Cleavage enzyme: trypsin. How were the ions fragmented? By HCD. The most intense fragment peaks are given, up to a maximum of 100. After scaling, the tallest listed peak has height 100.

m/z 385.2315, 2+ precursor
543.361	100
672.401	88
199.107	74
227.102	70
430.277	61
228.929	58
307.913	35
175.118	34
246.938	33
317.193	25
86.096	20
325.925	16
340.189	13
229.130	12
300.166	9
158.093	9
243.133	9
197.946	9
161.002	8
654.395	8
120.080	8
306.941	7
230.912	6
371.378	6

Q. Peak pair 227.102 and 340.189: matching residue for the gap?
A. It works out to 113.087, which fits leucine or isoleucine (L/I) (residue mass 113.084).

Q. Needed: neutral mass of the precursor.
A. By the relation M = (m/z − 1.00728) × 2, M is 768.448 Da.

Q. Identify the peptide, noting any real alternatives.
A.
1. PEILAAR [99%]

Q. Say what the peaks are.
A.
y5 543.36
y6 672.40
a2 199.11
b2 227.10
y4 430.28
y1 175.12
y3 317.19
immonium L/I 86.10
b3 340.19
y2-NH3 229.13
y3-NH3 300.17
y1-NH3 158.09
EI internal 243.13
y6-H2O 654.40

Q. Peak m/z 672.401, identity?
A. The signal at m/z 672.401 is annotated y6: the last 6 residues (EILAAR), charge 1+.

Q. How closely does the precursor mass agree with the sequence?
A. The m/z calculates to 385.2320, so the error is -1.2 ppm.

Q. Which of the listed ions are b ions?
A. b2 and b3.